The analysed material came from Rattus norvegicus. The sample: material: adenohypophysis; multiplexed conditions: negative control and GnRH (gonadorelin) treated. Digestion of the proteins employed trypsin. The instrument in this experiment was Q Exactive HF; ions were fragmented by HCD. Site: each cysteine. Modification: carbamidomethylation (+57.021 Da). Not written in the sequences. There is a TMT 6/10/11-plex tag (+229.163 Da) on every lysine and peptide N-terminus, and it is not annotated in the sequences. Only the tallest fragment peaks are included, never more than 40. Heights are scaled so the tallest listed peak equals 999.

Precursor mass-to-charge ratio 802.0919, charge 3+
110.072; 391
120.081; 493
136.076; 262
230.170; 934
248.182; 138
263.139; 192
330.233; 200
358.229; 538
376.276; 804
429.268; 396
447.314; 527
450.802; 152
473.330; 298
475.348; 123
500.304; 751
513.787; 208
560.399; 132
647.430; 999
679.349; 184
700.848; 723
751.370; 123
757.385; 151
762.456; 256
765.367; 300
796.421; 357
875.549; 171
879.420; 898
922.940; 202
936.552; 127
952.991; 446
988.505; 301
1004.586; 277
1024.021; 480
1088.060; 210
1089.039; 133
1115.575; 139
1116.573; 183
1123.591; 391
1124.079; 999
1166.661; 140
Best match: QAAPCVLFFDELDSIAK with a sodium ion in place of a proton (+21.982 Da); the site is not settled
Match probability: 0.90
Protein match: Transitional endoplasmic reticulum ATPase (Vcp, P46462); Taxon: Rattus norvegicus; Neutral mass: 2403.254 Da
Marked peaks: 120.081 (imm. F); 230.170 (tag ion); 330.233 (a1); 358.229 (b1); 376.276 (y1); 429.268 (b2); 447.314 (y2); 500.304 (b3); 560.399 (y3); 647.430 (y4); 757.385 (b5); 762.456 (y5); 796.421 (prec-NH3 3+); 875.549 (y6); 952.991 (y14 2+); 988.505 (y15 2+); 1004.586 (y7); 1024.021 (y16 2+); 1123.591 (y8-H2O)